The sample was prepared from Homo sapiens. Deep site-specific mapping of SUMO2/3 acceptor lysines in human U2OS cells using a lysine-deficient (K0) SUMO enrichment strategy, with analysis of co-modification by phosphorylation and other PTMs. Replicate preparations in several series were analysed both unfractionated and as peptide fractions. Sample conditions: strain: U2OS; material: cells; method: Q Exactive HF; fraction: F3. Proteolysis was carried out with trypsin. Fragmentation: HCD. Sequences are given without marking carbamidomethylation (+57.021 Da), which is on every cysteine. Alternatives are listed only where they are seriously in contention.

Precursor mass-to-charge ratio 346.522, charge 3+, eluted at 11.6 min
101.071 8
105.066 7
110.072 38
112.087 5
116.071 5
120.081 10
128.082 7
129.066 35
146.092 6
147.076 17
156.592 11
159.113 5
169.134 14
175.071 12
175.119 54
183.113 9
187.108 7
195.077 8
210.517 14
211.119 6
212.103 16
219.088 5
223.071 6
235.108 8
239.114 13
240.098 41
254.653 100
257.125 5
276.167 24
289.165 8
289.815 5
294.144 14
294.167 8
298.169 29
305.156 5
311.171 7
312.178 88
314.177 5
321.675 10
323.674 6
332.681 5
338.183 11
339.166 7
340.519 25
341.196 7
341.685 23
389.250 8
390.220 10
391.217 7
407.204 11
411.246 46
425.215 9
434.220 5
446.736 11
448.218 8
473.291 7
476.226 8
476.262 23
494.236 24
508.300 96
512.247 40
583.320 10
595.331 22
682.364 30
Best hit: QQVSSPVHR (confident, 99%)
Elemental formula: C43H72N16O14 | Bonds covered: 7 of 8 | Species: Homo sapiens | Measured neutral mass: 1036.544 Da | Residues whose order the peaks leave open: none
Interpreted peaks: y1 (175.12) | y2 (312.18) | y2++ (156.59) | y3 (411.25) | y4 (508.30) | y4++ (254.65) | y5 (595.33) | y5++ (298.17) | y6 (682.36) | y6++ (341.69) | y7++ (391.22) | b2 (257.13) | y2-H2O (294.17) | y5-H2O++ (289.17) | y6-H2O++ (332.68) | y8-NH3++ (446.74) | b2-H2O (239.11) | b2-NH3 (240.10) | b3-H2O (338.18) | b3-NH3 (339.17) | b4-H2O (425.22) | b5-H2O (512.25) | a1 (101.07) | parent-H2O+++ (340.52) | internal SS-CO (147.08) | internal VS-CO (159.11) | internal SS (175.07) | internal VS (187.11) | H immonium (110.07) | R-NH3 immonium (112.09)